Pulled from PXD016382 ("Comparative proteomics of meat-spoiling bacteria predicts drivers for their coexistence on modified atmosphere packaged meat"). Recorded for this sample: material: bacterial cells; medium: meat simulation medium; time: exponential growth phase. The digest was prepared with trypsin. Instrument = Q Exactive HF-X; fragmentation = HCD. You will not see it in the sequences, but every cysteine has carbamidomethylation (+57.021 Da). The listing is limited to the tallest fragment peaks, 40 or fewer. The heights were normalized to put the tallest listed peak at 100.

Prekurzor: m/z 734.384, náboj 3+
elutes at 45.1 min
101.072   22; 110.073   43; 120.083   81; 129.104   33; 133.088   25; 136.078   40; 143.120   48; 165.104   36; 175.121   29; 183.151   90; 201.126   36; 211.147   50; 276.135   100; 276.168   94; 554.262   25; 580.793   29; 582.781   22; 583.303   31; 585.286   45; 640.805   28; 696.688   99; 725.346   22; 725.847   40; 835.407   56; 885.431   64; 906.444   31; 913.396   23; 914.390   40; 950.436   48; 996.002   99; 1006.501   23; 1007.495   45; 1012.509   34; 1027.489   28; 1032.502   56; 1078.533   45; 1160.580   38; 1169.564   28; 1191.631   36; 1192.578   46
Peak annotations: imm. H at 110.07 | imm. F at 120.08 | imm. Y at 136.08 | y1 at 175.12 | a2 at 183.15 | b2 at 211.15 | y2 at 276.17 | y10²⁺ at 580.79 | y18³⁺ at 696.69 | y7 at 835.41 | y8 at 950.44 | y17²⁺ at 996.00 | y10 at 1160.58
Rank 1: LPPGHYFTKPLN[Deamidated]GEMEITR - 90%
PTMs: deamidation on N12
Chemical formula: C100H153N25O29S
Matched intensity: 44%
Bond coverage: 7 of 18
Observed mass: 2200.130 Da
Order taken from the database: P3-K9, P10-L11, G13-I17